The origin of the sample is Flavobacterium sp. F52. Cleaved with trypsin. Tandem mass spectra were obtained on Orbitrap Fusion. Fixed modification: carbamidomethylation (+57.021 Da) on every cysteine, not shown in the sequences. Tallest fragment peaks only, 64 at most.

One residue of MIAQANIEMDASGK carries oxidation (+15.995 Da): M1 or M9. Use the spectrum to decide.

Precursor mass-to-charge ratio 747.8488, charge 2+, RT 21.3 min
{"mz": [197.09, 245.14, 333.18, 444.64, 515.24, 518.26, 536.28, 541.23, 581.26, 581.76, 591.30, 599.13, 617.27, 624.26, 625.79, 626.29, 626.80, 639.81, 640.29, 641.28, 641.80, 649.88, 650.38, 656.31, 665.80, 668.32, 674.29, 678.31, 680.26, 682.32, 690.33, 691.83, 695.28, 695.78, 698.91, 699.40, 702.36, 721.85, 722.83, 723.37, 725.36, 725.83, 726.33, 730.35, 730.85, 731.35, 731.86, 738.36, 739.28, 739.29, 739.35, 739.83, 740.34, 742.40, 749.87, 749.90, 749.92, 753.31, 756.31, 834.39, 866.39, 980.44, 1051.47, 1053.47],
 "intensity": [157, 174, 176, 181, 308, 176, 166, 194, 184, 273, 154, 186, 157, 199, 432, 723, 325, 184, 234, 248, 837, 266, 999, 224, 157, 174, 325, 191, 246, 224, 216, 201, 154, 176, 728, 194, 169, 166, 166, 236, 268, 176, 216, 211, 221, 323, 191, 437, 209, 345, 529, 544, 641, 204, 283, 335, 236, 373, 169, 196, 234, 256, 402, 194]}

Assigned site M9: MIAQANIEM[+15.9949]DASGK. For y12²⁺ at 625.79, y7 at 753.31 and y10 at 1051.47, M9 gives a match and placement on M1 gives none.

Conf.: secure
Identified fragments: [(624.26, "y6"), (753.31, "y7"), (866.39, "y8"), (980.44, "y9"), (1051.47, "y10"), (625.79, "y12²⁺"), (682.32, "y13²⁺"), (245.14, "b2"), (742.40, "b7"), (581.26, "y11-H2O²⁺"), (581.76, "y11-NH3²⁺"), (617.27, "y12-NH3²⁺"), (725.36, "b7-NH3"), (739.35, "prec-NH3²⁺")]